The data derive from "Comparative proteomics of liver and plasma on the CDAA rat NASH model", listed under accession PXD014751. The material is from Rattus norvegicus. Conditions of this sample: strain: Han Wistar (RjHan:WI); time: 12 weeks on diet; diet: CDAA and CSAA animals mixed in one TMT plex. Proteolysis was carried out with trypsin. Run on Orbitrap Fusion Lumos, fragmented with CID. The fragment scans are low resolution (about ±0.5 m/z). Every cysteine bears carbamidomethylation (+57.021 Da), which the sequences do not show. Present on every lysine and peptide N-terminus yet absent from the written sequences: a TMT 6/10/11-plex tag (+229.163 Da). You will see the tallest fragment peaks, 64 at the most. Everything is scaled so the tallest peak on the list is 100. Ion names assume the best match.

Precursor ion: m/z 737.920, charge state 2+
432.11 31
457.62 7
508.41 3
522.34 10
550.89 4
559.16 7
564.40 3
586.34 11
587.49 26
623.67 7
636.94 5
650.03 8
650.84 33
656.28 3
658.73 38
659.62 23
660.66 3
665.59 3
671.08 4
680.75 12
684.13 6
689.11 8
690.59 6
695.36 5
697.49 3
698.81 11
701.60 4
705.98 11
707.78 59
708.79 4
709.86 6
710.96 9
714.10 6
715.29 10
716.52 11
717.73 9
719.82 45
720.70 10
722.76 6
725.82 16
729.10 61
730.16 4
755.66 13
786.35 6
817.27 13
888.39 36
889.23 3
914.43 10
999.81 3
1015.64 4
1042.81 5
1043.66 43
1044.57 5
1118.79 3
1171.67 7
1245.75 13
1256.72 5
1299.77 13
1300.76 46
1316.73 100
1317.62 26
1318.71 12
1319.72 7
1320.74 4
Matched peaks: 432.11 y4; 817.27 y8; 888.39 y9; 587.49 b1; 658.73 b2; 715.29 b3; 914.43 b5; 1043.66 b6; 522.34 b6²⁺; 1171.67 b8; 586.34 b8²⁺; 1300.76 b9; 650.84 b9²⁺; 697.49 b3-H2O; 1015.64 a6; 729.10 parent-H2O²⁺; 889.23 y9 13C; 1044.57 b6 13C
Proposed sequence: KAGAQEGAER
Certainty: 99%
PTMs: only the fixed ones | Formula: C56[13C]8H109N17[15N]2O20 | Intensity explained: 42% | Neutral mass: 1473.825 Da | Termini: one end was not made by the enzyme